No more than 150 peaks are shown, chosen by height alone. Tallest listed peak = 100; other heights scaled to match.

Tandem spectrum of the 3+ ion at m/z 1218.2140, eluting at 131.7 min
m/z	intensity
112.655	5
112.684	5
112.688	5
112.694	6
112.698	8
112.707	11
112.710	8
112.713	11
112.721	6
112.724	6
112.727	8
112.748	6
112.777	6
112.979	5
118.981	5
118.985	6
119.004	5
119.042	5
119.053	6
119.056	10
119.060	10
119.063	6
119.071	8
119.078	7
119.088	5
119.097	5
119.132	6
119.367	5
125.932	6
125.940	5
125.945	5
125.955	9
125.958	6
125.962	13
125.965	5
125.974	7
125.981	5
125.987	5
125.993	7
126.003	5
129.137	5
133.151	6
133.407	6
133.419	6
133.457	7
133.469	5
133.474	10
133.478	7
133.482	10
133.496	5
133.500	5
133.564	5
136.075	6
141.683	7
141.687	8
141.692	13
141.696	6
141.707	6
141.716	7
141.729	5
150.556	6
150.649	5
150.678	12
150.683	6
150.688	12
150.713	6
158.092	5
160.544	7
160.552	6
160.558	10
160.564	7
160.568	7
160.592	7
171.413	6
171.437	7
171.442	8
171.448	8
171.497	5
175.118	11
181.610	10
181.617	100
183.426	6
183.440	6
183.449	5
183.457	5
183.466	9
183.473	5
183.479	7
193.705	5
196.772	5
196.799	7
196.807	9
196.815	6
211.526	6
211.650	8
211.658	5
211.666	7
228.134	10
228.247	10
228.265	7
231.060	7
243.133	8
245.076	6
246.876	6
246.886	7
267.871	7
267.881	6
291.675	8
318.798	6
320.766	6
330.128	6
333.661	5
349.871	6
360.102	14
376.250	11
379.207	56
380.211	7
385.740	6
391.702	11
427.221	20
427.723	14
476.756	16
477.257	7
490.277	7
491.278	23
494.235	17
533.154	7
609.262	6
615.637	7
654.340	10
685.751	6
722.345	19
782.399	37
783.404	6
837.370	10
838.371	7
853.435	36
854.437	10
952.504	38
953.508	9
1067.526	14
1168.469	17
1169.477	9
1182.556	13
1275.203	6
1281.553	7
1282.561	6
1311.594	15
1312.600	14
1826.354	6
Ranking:
- (tmtpro)-ADYQAVDDEIEANLEEFDISEDDIDDGFR, 99%
Modified residues: a TMTpro tag on the N-terminus; Precursor mass error: +0.5 ppm; Explained intensity: 32%; Backbone bonds with an ion: 17 of 28; Precursor neutral mass: 3651.620 Da; Order taken from the database: I10-D18, S20-D22, G27-F28
Identified fragments: y1+ 175.118; y3+ 379.207; y4+ 494.235; y5+ 609.262; y6+ 722.345; y7+ 837.370; y10+ 1168.469; y11+ 1281.553; b1+ 376.250; b2+ 491.278; b3+ 654.340; b4+ 782.399; b5+ 853.435; b6+ 952.504; b7+ 1067.526; b8+ 1182.556; b9+ 1311.594; y1-NH3+ 158.092; internal VDD 330.128; internal DDE 360.102; Y immonium 136.075; reporter ion 129.137; reporter ion 133.151; y3+ iso1 380.211; b4+ iso1 783.404; y7+ iso1 838.371; b5+ iso1 854.437; b6+ iso1 953.508; y10+ iso1 1169.477; y11+ iso1 1282.561; b9+ iso1 1312.600

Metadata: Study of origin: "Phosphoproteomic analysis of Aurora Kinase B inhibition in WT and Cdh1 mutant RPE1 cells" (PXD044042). The sample derives from Homo sapiens. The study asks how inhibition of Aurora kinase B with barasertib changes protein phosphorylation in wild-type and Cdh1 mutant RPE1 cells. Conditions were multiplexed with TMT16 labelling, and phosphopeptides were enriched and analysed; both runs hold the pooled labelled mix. The sample: strain: RPE1; material: cells; tmt mix: wild type and Cdh1 mutant, barasertib and untreated. The digesting enzyme was trypsin. Instrument = Orbitrap Eclipse; fragmentation = HCD.